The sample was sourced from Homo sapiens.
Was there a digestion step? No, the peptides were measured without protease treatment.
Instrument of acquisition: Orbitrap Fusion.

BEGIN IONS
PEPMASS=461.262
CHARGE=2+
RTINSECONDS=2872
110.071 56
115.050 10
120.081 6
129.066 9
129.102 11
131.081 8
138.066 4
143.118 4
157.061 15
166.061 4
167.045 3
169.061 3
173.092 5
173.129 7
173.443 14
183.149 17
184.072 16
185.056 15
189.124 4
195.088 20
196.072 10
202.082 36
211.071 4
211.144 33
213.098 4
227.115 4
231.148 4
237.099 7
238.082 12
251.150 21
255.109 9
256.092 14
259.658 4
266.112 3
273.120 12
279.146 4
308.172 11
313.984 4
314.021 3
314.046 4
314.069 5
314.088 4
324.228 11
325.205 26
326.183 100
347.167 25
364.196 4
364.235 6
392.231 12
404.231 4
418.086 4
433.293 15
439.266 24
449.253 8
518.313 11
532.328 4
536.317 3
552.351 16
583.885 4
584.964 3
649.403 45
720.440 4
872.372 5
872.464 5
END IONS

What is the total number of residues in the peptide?
Number of residues: 9.

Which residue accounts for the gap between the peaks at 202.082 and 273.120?
They sit 71.038 apart, and that matches alanine (A) (residue mass 71.037).

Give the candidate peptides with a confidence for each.
NSAPLIHGL [0.99]

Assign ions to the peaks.
326.183 is y3; 110.071 is imm. H; 649.403 is y6; 202.082 is b2; 211.144 is internal-PL; 325.205 is y6^2+; 439.266 is y4; 251.150 is internal-IH; 195.088 is internal-HG; 183.149 is internal-PL-CO; 184.072 is b2-H2O; 552.351 is y5; 185.056 is b2-NH3; 256.092 is b3-NH3; 273.120 is b3; 324.228 is internal-PLI; 308.172 is y3-H2O; 255.109 is b3-H2O; 364.235 is internal-LIH; 720.440 is y7; 189.124 is y2

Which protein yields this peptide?
PPP2R1A-PPP2R2A-interacting phosphatase regulator 1 (PABIR1, Q96E09), residues 36 to 44.